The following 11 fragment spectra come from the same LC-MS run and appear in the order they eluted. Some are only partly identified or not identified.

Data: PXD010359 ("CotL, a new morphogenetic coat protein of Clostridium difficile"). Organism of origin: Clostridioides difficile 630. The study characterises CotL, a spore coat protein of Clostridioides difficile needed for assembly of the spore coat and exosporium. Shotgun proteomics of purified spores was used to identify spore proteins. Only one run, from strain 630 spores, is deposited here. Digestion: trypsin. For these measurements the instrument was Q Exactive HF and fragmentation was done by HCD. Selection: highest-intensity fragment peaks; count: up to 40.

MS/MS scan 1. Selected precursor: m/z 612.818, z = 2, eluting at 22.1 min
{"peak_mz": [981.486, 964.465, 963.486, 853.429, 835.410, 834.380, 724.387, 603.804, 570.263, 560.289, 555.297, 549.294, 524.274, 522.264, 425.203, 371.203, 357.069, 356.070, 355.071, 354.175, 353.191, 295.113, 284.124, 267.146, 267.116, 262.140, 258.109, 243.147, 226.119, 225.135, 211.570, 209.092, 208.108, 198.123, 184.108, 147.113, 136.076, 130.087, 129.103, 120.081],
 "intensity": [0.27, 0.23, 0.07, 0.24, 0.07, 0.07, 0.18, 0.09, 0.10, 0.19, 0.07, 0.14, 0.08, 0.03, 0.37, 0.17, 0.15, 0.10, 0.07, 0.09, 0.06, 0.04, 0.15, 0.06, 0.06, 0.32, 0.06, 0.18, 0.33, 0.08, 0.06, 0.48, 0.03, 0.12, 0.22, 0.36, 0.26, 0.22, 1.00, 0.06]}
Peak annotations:
129.103	y1-H2O
130.087	y1-NH3
136.076	immonium Y
147.113	y1
225.135	b2-H2O
226.119	b2-NH3
243.147	b2
258.109	internal-QE
262.140	y2
353.191	b3-H2O
354.175	b3-NH3
371.203	b3
425.203	y3
524.274	y4
555.297	y9++
603.804	precursor-NH3++
724.387	y6
835.410	y7-H2O
853.429	y7
963.486	y8-H2O
964.465	y8-NH3
981.486	y8
Putative peptide: NKQEISVYDK at M+1 [very strong]
Order taken from the database: I5-S6

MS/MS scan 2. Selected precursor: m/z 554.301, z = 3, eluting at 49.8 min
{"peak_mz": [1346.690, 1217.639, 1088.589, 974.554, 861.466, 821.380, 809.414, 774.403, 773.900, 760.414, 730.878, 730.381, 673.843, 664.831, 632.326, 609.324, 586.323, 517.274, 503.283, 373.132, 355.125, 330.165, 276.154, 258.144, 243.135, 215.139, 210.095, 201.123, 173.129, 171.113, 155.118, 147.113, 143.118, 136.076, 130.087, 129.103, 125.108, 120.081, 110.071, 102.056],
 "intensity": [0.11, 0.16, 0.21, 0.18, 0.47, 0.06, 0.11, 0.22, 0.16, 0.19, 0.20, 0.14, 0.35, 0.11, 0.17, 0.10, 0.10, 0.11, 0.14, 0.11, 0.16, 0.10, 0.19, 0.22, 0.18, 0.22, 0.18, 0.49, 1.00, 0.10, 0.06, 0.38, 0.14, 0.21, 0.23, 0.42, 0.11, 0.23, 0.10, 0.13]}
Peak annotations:
102.056	immonium E
129.103	y1-H2O
130.087	y1-NH3
147.113	y1
173.129	a2
201.123	b2
215.139	internal-LT
243.135	internal-IE
258.144	y2-H2O
276.154	y2
330.165	internal-SIE
355.125	internal-EEN-H2O
373.132	internal-EEN
503.283	y4
609.324	y10++
632.326	y5
664.831	y11-H2O++
673.843	y11++
730.381	y12++
730.878	y12++ isotope
760.414	y6
773.900	y13++
774.403	y13++ isotope
861.466	y7
974.554	y8
1088.589	y9
1217.639	y10
1346.690	y11
Putative peptide: LSIEENLTKENIEK at M+1 [very strong]
Order taken from the database: N11-I12

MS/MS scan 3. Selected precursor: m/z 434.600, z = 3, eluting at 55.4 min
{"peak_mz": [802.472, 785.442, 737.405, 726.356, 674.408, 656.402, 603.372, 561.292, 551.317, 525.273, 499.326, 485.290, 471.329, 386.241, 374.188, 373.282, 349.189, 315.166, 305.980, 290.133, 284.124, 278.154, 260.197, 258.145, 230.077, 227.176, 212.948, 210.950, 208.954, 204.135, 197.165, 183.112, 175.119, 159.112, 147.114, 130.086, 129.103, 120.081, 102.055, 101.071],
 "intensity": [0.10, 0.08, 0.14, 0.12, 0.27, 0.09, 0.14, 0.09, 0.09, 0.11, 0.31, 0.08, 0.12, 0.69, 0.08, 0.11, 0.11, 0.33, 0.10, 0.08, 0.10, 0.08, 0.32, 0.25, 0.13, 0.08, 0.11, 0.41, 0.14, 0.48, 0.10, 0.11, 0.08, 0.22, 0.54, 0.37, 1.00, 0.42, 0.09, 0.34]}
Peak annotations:
101.071	immonium Q
102.055	immonium E
129.103	y1-H2O
130.086	y1-NH3
147.114	y1
258.145	internal-SGL
260.197	y2
373.282	y3
386.241	b4
471.329	a5
499.326	b5
603.372	y5
656.402	y6-H2O
674.408	y6
785.442	y7-NH3
802.472	y7
Putative peptide: KSGLIQATEILK at M+1 [very strong]
Order taken from the database: K1-L4, T8-E9

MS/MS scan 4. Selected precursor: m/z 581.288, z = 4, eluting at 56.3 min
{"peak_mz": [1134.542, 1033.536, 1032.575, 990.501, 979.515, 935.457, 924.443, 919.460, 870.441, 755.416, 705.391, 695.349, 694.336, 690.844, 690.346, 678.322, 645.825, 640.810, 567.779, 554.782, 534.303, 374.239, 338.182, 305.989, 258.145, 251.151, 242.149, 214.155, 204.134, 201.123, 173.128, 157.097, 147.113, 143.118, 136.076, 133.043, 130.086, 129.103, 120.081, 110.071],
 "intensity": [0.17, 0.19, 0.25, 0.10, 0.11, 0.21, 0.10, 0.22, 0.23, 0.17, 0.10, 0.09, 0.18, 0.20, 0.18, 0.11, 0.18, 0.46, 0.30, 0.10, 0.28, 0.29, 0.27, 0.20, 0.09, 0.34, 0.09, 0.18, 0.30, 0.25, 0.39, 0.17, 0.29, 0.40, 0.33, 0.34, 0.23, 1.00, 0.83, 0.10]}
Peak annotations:
110.071	immonium H
120.081	immonium F
129.103	y1-H2O
130.086	y1-NH3
133.043	immonium C(cam)
136.076	immonium Y
147.113	y1
157.097	internal-VG
173.128	internal-TV-CO
201.123	internal-TV
204.134	y2
251.151	b2
258.145	internal-TVG
338.182	b3
374.239	y4
534.303	b5
554.782	y10++
640.810	y12++
690.346	y13++
690.844	y13++ isotope
694.336	b6
924.443	b8-H2O
979.515	y9
Putative peptide: LHSPVC[+57.0215]FTVGDEGEQYKGIGK at M+1 [very strong]
Order taken from the database: L1-H2, P4-V5, F7-T8, G10-D11, G13-K17, G18-I19

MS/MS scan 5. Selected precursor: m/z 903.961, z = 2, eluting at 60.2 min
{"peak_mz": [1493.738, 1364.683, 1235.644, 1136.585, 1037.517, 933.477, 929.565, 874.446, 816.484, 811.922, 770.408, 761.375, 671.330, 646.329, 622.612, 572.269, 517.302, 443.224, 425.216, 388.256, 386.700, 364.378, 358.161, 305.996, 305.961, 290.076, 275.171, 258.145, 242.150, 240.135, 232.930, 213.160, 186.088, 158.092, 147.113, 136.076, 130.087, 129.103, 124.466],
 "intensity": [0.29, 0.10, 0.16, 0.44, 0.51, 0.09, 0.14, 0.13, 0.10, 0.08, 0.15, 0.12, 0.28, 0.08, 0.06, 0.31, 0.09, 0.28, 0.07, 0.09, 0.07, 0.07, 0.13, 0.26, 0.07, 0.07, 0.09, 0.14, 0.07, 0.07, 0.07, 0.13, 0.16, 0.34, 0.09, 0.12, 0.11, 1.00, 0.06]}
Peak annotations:
129.103	y1-H2O
130.087	y1-NH3
136.076	immonium Y
147.113	y1
158.092	a2
186.088	b2
242.150	internal-LQ
258.145	y2-NH3
275.171	y2
358.161	internal-EEV
388.256	y3
425.216	b4-H2O
443.224	b4
517.302	y4
572.269	b5
646.329	y5
671.330	b6
761.375	y6
770.408	b7
874.446	y7
933.477	b8
1037.517	y8
1136.585	y9
1235.644	y10
1364.683	y11
1493.738	y12
Putative peptide: [+57.0215]-GAKEEVVYLDEELQK [moderate]

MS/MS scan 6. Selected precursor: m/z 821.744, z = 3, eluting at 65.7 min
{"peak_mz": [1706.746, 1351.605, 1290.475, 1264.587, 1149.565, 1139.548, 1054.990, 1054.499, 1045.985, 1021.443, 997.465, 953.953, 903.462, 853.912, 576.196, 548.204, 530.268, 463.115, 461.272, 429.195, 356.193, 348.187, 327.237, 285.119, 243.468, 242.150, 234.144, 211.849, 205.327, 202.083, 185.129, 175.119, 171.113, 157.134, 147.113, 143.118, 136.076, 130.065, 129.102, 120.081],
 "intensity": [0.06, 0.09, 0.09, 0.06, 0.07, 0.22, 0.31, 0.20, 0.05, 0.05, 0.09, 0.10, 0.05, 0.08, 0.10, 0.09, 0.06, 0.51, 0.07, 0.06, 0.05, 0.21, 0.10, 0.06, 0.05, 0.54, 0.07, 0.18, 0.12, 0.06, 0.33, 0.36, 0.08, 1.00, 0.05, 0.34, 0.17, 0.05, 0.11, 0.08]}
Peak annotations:
129.102	y1-H2O
143.118	internal-IG-CO
147.113	y1
157.134	a2
171.113	internal-IG
185.129	b2
202.083	internal-NS
234.144	y2
242.150	b3
348.187	y3
356.193	internal-NQL
461.272	y4
853.912	y15++
953.953	y17++
997.465	y18++
1021.443	y9
1045.985	y19-NH3++
1054.499	y19++
1139.548	y21++
1149.565	y10
1264.587	y11
1351.605	y12
Putative peptide: AIGINSTVNQLSDKDMENALNSK at M+1 [very strong]
Order taken from the database: A1-I2, T7-V8, N9-L11, D15-A19

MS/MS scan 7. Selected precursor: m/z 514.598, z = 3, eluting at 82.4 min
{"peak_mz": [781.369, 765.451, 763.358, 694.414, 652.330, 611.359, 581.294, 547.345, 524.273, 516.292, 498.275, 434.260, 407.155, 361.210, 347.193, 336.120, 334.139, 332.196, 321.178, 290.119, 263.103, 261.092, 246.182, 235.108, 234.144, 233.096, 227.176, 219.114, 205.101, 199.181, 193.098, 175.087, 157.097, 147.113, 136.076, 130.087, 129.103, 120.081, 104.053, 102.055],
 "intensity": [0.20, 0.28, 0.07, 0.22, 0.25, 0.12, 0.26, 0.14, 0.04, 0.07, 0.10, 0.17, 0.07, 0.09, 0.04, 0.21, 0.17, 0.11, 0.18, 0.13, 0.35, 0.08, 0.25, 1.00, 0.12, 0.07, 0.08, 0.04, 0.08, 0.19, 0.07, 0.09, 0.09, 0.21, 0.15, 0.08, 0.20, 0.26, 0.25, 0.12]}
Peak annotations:
102.055	immonium E
104.053	immonium M
129.103	y1-H2O
130.087	y1-NH3
136.076	immonium Y
147.113	y1
199.181	a2
227.176	b2
246.182	y2
290.119	internal-TMG
336.120	internal-GYD
361.210	y3
407.155	internal-AGYD
498.275	b5-H2O
516.292	b5
524.273	y4
581.294	y5
611.359	b6-H2O
652.330	y6
763.358	y7-H2O
781.369	y7
Putative peptide: LLTMGLMEAGYDVK at M+1 [very strong]
Order taken from the database: T3-G5, L6-M7

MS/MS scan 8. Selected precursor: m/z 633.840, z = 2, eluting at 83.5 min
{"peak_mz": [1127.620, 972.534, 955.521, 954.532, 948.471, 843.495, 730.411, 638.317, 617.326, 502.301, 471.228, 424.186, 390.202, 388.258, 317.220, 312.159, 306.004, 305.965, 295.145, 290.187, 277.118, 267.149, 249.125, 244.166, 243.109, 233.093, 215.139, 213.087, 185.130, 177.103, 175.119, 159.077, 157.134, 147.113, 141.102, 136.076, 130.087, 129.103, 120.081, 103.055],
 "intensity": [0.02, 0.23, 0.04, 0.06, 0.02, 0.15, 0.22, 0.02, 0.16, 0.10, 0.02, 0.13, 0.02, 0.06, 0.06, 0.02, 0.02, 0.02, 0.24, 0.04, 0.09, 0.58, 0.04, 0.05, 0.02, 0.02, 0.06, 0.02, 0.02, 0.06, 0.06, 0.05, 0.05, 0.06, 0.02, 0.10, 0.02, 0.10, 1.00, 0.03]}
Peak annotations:
120.081	immonium F
129.103	y1-H2O
130.087	y1-NH3
147.113	y1
243.109	internal-NAG
249.125	internal-FE-CO
267.149	a2
277.118	internal-FE
295.145	b2
317.220	y3
388.258	y4
390.202	internal-FEI
424.186	b3
502.301	y5
617.326	y6
730.411	y7
843.495	y8
954.532	y9-H2O
955.521	y9-NH3
972.534	y9
Putative peptide: FFEILN[+0.9840]NAGIK [strong]
Order taken from the database: G9-I10

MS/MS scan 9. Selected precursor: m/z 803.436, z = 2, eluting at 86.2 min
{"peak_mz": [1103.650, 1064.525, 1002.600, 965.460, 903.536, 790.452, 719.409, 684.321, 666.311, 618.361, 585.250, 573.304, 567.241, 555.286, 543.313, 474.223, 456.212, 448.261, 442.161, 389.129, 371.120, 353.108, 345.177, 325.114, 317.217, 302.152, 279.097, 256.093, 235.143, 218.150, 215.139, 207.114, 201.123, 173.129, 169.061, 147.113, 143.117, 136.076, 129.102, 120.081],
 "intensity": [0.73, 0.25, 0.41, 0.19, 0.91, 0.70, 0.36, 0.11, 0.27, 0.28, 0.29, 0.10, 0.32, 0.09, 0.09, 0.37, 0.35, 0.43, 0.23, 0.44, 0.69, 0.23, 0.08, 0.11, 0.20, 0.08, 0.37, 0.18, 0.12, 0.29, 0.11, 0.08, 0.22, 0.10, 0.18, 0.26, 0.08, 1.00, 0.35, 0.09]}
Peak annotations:
129.102	y1-H2O
147.113	y1
169.061	b2-H2O
201.123	y2-NH3
215.139	internal-IT
218.150	y2
256.093	b3-H2O
302.152	internal-GIM
317.217	y3
371.120	b4-H2O
389.129	b4
448.261	y4
585.250	b6-H2O
618.361	y6
684.321	b7-H2O
719.409	y7
790.452	y8
903.536	y9
1002.600	y10
1103.650	y11
Putative peptide: EGSDITVIATGIMVAK at M+1 [very strong]
Order taken from the database: E1-D4, G11-I12

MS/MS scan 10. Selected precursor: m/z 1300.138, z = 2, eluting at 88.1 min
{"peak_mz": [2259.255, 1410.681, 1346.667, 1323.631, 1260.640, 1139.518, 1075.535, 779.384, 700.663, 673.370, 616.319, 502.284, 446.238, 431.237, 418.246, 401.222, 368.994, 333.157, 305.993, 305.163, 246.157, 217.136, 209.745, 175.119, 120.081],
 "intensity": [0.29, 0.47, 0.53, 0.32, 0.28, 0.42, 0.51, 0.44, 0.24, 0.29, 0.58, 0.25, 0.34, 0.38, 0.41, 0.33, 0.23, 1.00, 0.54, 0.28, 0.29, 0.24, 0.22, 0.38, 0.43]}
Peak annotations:
120.081	immonium F
175.119	y1
246.157	y2
333.157	internal-GGAF
418.246	a5
431.237	y5
446.238	b5
616.319	y8
673.370	b7
779.384	y9
1075.535	y12-CH4SO
1139.518	y12
1323.631	y14
1346.667	b14
1410.681	y15
Putative peptide: IGGAFVQAESEVSAINM[+15.9949]VYGGAGAGAR at M+1 [strong]
Order taken from the database: I1-F5, V6-Q7, A8-V12, N16-V18, G20-A22, G23-G25

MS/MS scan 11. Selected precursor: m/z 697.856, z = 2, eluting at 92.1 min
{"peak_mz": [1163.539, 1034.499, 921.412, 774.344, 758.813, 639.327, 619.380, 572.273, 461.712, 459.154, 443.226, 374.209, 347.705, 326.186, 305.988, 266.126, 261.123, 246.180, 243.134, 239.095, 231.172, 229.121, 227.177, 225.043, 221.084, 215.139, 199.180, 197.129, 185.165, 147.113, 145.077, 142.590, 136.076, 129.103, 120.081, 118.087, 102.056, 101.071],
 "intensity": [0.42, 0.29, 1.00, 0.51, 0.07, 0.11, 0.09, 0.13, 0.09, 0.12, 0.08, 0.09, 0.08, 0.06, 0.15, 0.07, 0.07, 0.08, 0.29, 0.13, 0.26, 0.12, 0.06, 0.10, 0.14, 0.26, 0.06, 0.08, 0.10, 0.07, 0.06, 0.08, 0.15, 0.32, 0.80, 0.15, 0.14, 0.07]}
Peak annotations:
102.056	immonium E
118.087	y1
120.081	immonium F
215.139	internal-IE-CO
231.172	y2
243.134	internal-IE
443.226	b5
572.273	b6
774.344	b8
921.412	b9
1034.499	b10
1163.539	b11
Putative peptide: KGDAAEMAFIELV at M+1 [very strong]
Order taken from the database: K1-A5, M7-A8